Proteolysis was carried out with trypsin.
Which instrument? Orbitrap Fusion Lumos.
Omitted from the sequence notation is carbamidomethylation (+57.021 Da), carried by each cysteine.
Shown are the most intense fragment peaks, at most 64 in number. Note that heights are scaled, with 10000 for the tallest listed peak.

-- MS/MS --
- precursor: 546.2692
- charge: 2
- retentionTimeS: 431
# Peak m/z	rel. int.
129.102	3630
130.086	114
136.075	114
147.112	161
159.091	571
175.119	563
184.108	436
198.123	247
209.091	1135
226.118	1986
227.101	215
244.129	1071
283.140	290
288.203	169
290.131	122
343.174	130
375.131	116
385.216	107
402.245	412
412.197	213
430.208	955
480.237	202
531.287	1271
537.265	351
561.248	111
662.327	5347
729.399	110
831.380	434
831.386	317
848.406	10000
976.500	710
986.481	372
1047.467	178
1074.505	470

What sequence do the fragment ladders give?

With m/z 546.2692 and charge 2+, the precursor has a neutral mass of 1090.524 Da.

y ions read from the C-terminal end; the starting point is water plus a proton (19.018):
y1 175.119: +156.101 = R
y2 288.203: +113.084 = L/I
y3 402.245: +114.042 = N
y4 531.287: +129.042 = E
y5 662.327: +131.040 = M
y6 848.406: +186.079 = W
y7 976.500: +128.094 = K
How far from the last y ion to MH+? 115.03 = D

Reading from the N-terminal end, the b series starts at a proton (1.007):
b2 244.129: +243.122 = a gap that may be D + K, or R + S (this step gives no order)
b3 430.208: +186.079 = W
b4 561.248: +131.040 = M

Sequence matched: DKWMENLR (theoretical mass 1090.523 Da). The ladders do not distinguish L from I.

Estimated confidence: 99%
Assignments: 159.09 immonium W; 175.12 y1; 226.12 b2-18; 227.10 b2-17; 244.13 b2; 288.20 y2; 375.13 internal MEN; 385.22 y3-17; 402.25 y3; 412.20 b3-18; 430.21 b3; 480.24 y7-17^2; 531.29 y4; 537.27 p-18^2; 561.25 b4; 662.33 y5; 831.38 y6-17; 848.41 y6; 976.50 y7